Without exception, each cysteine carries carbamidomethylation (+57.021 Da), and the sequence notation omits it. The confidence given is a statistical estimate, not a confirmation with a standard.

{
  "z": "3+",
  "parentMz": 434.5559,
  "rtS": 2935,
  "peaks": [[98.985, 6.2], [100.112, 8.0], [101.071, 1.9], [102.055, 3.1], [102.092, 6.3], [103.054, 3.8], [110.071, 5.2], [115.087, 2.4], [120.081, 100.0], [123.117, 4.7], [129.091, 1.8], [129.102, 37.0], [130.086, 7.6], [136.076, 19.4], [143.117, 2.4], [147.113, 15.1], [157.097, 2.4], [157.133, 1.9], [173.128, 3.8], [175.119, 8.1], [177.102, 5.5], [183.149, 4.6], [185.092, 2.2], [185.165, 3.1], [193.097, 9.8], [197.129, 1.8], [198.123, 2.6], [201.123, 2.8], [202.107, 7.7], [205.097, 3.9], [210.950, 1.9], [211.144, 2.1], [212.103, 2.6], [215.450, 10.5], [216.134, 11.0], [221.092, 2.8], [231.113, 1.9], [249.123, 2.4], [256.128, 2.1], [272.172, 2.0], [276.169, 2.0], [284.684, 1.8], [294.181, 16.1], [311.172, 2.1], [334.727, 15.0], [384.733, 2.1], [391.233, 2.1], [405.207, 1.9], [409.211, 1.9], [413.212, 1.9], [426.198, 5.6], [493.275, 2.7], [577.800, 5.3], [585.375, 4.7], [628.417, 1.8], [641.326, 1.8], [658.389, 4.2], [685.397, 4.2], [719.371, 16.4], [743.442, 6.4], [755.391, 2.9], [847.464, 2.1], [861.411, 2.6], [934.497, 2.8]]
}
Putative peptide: FGYSKPNVDFK 99%
Mods: none
Intensity explained: 62%
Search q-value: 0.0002
Residues whose order the peaks leave open: P6-V8
Peak annotations: y1 (147.11), y2 (294.18), y3 (409.21), y6 (719.37), y7 (847.46), y8 (934.50), y10^2 (577.80), b2 (205.10), y1-H2O (129.10), y1-NH3 (130.09), y2-H2O (276.17), a2 (177.10), internal GY-CO (193.10), internal SK-H2O (198.12), internal PN (212.10), internal SK (216.13), internal GY (221.09), internal PNV (311.17), internal PNVD (426.20), F immonium (120.08), Y immonium (136.08)

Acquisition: Protease for the digest: trypsin. Fragmentation: HCD; instrument: Q Exactive HF-X.